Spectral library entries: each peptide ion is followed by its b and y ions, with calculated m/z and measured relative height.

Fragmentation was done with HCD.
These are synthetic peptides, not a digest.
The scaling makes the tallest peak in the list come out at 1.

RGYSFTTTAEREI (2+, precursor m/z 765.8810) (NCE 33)
132.1019; 0.10 = y1+,
261.1445; 0.10 = y2+,
417.2456; 0.62 = y3+,
464.2252; 0.14 = b4+,
611.2936; 0.14 = b5+,
617.3253; 0.10 = y5+,
635.8124; 1.00 = b11++,
687.8304; 0.10 = y12++,
700.3337; 0.57 = b12++,
712.3413; 0.24 = b6+,
718.3730; 0.10 = y6+,
813.3890; 0.19 = b7+,
819.4207; 0.19 = y7+,
914.4366; 0.29 = b8+,
920.4683; 0.29 = y8+,
985.4738; 0.38 = b9+,
1067.5367; 0.14 = y9+,
1114.5164; 0.62 = b10+,
1154.5688; 0.14 = y10+,
1317.6321; 0.14 = y11+,
1374.6536; 0.38 = y12+

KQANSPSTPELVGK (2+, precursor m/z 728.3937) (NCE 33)
147.1128; 0.22 = y1+,
204.1343; 1.00 = y2+,
257.1608; 0.12 = b2+,
303.2027; 0.44 = y3+,
328.1979; 0.14 = b3+,
416.2867; 0.24 = y4+,
442.2408; 0.07 = b4+,
456.2327; 0.03 = b9++,
464.2609; 0.03 = y9++,
520.7540; 0.10 = b10++,
529.2729; 0.18 = b5+,
545.3293; 0.02 = y5+,
577.2960; 0.03 = b11++,
626.3256; 0.03 = b6+,
642.3821; 0.62 = y6+,
655.3409; 0.05 = b13++,
664.3463; 0.02 = y13++,
713.3577; 0.07 = b7+,
743.4298; 0.09 = y7+,
814.4053; 0.31 = b8+,
830.4618; 0.07 = y8+,
927.5146; 0.57 = y9+,
1014.5466; 0.20 = y10+,
1040.5007; 0.34 = b10+,
1128.5895; 0.13 = y11+,
1153.5848; 0.25 = b11+,
1199.6266; 0.33 = y12+,
1252.6532; 0.13 = b12+,
1309.6747; 0.04 = b13+,
1327.6852; 0.07 = y13+

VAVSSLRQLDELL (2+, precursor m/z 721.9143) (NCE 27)
132.1019; 0.14 = y1+,
171.1128; 0.59 = b2+,
245.1860; 0.50 = y2+,
270.1812; 0.26 = b3+,
357.2133; 0.09 = b4+,
374.2286; 0.04 = y3+,
421.2481; 0.05 = b8++,
444.2453; 0.04 = b5+,
477.7902; 0.07 = b9++,
489.2555; 0.04 = y4+,
535.3036; 0.41 = b10++,
557.3293; 0.08 = b6+,
599.8250; 0.98 = b11++,
636.8615; 0.04 = y11++,
656.3670; 0.10 = b12++,
713.4304; 0.14 = b7+,
730.3981; 0.02 = y6+,
841.4890; 0.10 = b8+,
886.4993; 0.12 = y7+,
954.5731; 0.30 = b9+,
999.5833; 0.07 = y8+,
1069.6000; 0.23 = b10+,
1086.6154; 0.12 = y9+,
1173.6473; 0.34 = y10+,
1198.6426; 1.00 = b11+,
1272.7158; 0.14 = y11+,
1311.7267; 0.13 = b12+,
1343.7529; 0.04 = y12+

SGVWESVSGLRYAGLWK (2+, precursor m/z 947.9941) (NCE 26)
147.1128; 0.31 = y1+,
333.1921; 0.69 = y2+,
430.2085; 0.15 = b4+,
503.2976; 0.23 = y4+,
559.2511; 0.23 = b5+,
574.3348; 0.15 = y5+,
668.8723; 0.23 = y12++,
725.3597; 0.08 = b14++,
737.3981; 0.08 = y6+,
826.4332; 1.00 = y14++,
874.9414; 0.23 = b16++,
875.9674; 0.23 = y15++,
893.4992; 0.15 = y7+,
1063.6047; 0.38 = y9+,
1150.6367; 0.69 = y10+,
1158.5902; 0.15 = b11+,
1249.7052; 0.31 = y11+,
1321.6536; 0.15 = b12+,
1336.7372; 0.54 = y12+,
1392.6907; 0.23 = b13+,
1449.7122; 0.15 = b14+,
1465.7798; 0.38 = y13+,
1562.7961; 0.62 = b15+,
1651.8591; 0.15 = y14+,
1748.8755; 0.31 = b16+

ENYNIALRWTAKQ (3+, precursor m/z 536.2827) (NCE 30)
147.0764; 0.40 = y1+,
244.0928; 0.14 = b2+,
275.1714; 0.14 = y2+,
346.2085; 0.06 = y3+,
395.2219; 0.13 = y6++,
407.1561; 0.02 = b3+,
447.2562; 0.05 = y4+,
451.7640; 0.34 = y7++,
487.2825; 1.00 = y8++,
543.8246; 0.42 = y9++,
600.8460; 0.43 = y10++,
633.3355; 0.05 = y5+,
682.3777; 0.30 = y11++,
730.8859; 0.02 = b12++,
739.3992; 0.05 = y12++,
789.4366; 0.02 = y6+,
902.5207; 0.02 = y7+,
973.5578; 0.05 = y8+

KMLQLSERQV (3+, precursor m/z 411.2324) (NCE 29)
118.0863; 0.18 = y1+,
251.1463; 0.08 = b4++,
260.1427; 0.04 = b2+,
309.6639; 0.03 = y5++,
351.2044; 0.03 = b6++,
366.2060; 0.02 = y6++,
373.2268; 0.17 = b3+,
402.2459; 0.17 = y3+,
493.7762; 0.04 = b8++,
501.2854; 0.34 = b4+,
531.2885; 0.50 = y4+,
557.8055; 0.10 = b9++,
614.3694; 0.12 = b5+,
618.3206; 1.00 = y5+,
731.4046; 0.16 = y6+